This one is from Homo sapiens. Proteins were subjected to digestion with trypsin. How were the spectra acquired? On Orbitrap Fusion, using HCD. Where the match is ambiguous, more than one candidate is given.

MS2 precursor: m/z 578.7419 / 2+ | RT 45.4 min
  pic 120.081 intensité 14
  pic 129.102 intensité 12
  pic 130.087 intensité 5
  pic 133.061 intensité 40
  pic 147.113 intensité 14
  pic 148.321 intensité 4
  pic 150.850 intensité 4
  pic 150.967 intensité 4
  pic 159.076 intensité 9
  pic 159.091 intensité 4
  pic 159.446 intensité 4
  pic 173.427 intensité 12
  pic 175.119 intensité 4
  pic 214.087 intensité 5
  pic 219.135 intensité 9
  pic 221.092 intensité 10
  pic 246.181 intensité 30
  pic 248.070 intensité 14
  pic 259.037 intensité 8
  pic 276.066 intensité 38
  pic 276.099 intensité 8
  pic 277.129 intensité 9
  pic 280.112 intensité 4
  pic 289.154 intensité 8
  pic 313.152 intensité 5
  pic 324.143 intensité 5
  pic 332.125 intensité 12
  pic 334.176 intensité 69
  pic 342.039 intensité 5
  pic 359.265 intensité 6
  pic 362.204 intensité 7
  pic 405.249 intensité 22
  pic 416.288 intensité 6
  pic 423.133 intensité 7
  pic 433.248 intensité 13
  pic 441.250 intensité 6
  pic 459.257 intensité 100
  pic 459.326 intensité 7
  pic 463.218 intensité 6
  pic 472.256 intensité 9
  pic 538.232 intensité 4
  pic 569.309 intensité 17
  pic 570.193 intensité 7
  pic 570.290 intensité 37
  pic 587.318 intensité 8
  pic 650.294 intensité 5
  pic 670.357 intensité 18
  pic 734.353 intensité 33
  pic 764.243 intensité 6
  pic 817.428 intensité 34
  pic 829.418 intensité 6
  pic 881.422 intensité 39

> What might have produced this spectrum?
- DC[+57.0215]FM[+15.9949]QPGGTK, 0.99

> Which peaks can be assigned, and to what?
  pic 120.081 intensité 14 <imm. F>
  pic 129.102 intensité 12 <y1-H2O+>
  pic 130.087 intensité 5 <y1-NH3+>
  pic 133.061 intensité 40 <n/a>
  pic 147.113 intensité 14 <y1+>
  pic 148.321 intensité 4 <n/a>
  pic 150.850 intensité 4 <n/a>
  pic 150.967 intensité 4 <n/a>
  pic 159.076 intensité 9 <internal GT>
  pic 159.091 intensité 4 <n/a>
  pic 159.446 intensité 4 <n/a>
  pic 173.427 intensité 12 <n/a>
  pic 175.119 intensité 4 <n/a>
  pic 214.087 intensité 5 <n/a>
  pic 219.135 intensité 9 <n/a>
  pic 221.092 intensité 10 <n/a>
  pic 246.181 intensité 30 <n/a>
  pic 248.070 intensité 14 <a2+>
  pic 259.037 intensité 8 <n/a>
  pic 276.066 intensité 38 <b2+>
  pic 276.099 intensité 8 <n/a>
  pic 277.129 intensité 9 <n/a>
  pic 280.112 intensité 4 <n/a>
  pic 289.154 intensité 8 <n/a>
  pic 313.152 intensité 5 <internal PGGT>
  pic 324.143 intensité 5 <n/a>
  pic 332.125 intensité 12 <n/a>
  pic 334.176 intensité 69 <n/a>
  pic 342.039 intensité 5 <n/a>
  pic 359.265 intensité 6 <n/a>
  pic 362.204 intensité 7 <y4+>
  pic 405.249 intensité 22 <n/a>
  pic 416.288 intensité 6 <n/a>
  pic 423.133 intensité 7 <b3+>
  pic 433.248 intensité 13 <n/a>
  pic 441.250 intensité 6 <y5-H2O+>
  pic 459.257 intensité 100 <y5+>
  pic 459.326 intensité 7 <n/a>
  pic 463.218 intensité 6 <n/a>
  pic 472.256 intensité 9 <n/a>
  pic 538.232 intensité 4 <n/a>
  pic 569.309 intensité 17 <y6-H2O+>
  pic 570.193 intensité 7 <n/a>
  pic 570.290 intensité 37 <y6-NH3+>
  pic 587.318 intensité 8 <y6+>
  pic 650.294 intensité 5 <n/a>
  pic 670.357 intensité 18 <y7-CH4SO+>
  pic 734.353 intensité 33 <y7+>
  pic 764.243 intensité 6 <n/a>
  pic 817.428 intensité 34 <y8-CH4SO+>
  pic 829.418 intensité 6 <n/a>
  pic 881.422 intensité 39 <y8+>

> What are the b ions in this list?
b2 and b3.

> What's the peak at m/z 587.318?
Ion: y6+. m/z: 587.318. Corresponds to the last 6 residues (QPGGTK), charge 1+.

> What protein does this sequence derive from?
Zinc finger CCHC domain-containing protein 17 (ZCCHC17, Q9NP64), residues 145 to 154.